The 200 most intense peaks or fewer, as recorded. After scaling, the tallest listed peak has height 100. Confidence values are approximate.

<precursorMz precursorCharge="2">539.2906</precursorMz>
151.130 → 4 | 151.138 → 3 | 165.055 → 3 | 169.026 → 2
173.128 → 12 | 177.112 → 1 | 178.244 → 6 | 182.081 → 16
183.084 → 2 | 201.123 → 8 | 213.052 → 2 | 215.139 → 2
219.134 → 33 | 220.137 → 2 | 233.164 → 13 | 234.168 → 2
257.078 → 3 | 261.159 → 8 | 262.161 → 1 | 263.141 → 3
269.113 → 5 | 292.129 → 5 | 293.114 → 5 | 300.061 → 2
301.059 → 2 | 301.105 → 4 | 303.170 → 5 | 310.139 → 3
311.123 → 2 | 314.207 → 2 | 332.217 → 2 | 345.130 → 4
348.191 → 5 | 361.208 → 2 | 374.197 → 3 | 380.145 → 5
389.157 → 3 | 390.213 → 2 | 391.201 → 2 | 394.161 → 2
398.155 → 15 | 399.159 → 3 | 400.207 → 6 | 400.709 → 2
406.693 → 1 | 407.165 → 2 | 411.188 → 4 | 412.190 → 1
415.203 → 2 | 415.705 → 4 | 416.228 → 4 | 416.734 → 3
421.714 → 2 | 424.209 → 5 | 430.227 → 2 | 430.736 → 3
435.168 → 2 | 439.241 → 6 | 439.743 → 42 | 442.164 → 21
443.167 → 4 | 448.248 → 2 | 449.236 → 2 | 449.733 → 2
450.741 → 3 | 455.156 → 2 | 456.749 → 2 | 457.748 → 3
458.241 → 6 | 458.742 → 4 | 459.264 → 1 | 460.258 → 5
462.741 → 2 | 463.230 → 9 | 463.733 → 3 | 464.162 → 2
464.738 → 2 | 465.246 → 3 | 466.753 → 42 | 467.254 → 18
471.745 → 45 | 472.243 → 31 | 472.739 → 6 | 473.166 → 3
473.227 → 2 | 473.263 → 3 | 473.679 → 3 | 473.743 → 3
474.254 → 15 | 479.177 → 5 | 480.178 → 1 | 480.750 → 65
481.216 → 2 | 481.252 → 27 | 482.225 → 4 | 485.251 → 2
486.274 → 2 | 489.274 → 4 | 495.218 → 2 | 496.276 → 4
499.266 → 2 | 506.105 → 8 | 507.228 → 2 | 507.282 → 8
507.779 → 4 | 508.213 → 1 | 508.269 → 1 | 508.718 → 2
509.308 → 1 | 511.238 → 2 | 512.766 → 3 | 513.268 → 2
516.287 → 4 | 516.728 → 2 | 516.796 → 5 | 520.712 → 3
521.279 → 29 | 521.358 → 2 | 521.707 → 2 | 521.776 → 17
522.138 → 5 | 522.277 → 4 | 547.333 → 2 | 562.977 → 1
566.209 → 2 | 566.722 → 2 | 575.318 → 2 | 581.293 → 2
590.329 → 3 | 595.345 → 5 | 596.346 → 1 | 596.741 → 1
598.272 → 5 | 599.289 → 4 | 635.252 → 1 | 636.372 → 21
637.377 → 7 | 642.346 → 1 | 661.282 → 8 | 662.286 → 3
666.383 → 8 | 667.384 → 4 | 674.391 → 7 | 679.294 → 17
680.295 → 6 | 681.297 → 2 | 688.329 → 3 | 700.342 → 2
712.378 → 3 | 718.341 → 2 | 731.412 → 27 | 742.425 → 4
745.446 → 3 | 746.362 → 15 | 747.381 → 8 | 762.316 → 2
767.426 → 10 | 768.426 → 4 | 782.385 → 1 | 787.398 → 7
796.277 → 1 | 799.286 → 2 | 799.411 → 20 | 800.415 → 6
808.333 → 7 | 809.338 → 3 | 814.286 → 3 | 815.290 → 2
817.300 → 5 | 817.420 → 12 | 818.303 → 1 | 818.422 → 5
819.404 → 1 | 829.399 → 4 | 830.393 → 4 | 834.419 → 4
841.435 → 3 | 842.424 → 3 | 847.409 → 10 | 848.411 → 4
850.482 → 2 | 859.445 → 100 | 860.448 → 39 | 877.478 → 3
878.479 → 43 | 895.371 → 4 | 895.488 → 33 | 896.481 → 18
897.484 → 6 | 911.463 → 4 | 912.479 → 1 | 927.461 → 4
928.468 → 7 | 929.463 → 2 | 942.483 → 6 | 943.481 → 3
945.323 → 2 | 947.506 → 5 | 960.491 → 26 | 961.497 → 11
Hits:
1. FLSHNFLTV, 99%
Modified residues: none
Precursor mass error: +1.1 ppm
Intensity explained: 37%
From protein: Tensin-3 (TNS3, Q68CZ2)
Location: 1065-1073
Species: Homo sapiens
Measured neutral mass: 1076.567 Da
Assigned peaks: 859.445 b7; 480.750 b8^2; 471.745 b8-18^2; 860.448 b7 M+1; 219.134 y2; 472.243 b8-18^2 M+1; 481.252 b8^2 M+1; 960.491 b8; 799.411 y7-18; 746.362 b6; 233.164 a2; 817.420 y7; 961.497 b8 M+1; 201.123 y2-18; 261.159 b2; 800.415 y7-18 M+1; 400.207 y7-18^2; 942.483 b8-18; 348.191 b3; 818.422 y7 M+1; 599.289 b5; 841.435 b7-18; 842.424 b7-17; 712.378 y6-18; 943.481 b8-18 M+1; 430.227 b7^2; 332.217 y3; 456.749 y8-18^2; 575.318 y5-18; 314.207 y3-18; 485.251 b4; 220.137 y2 M+1; 400.709 y7-18^2 M+1; 234.168 a2 M+1; 421.714 b7-17^2; 262.161 b2 M+1
Likely co-fragmented peptide: LPIGDVATQY (2+), giving 182.081 y1; 310.139 y2; 411.188 y3; 482.225 y4; 496.276 b5; 581.293 y5; 595.345 b6; 666.383 b7; 767.426 b8; 895.488 b9

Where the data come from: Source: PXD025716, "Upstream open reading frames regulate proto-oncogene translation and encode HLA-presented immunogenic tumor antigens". Species: Homo sapiens. Recorded for this sample: material: CD34-enriched hematopoietic progenitor cells from mobilized blood; clinical group: benign (no hematological malignancy); extract: HLA class I peptides (W6/32 immunoaffinity); method: nano-LC-MS/MS, Orbitrap Fusion Lumos, CID, positive. The peptides under study were measured in the absence of a protease digestion step. Tandem mass spectra were obtained by CID.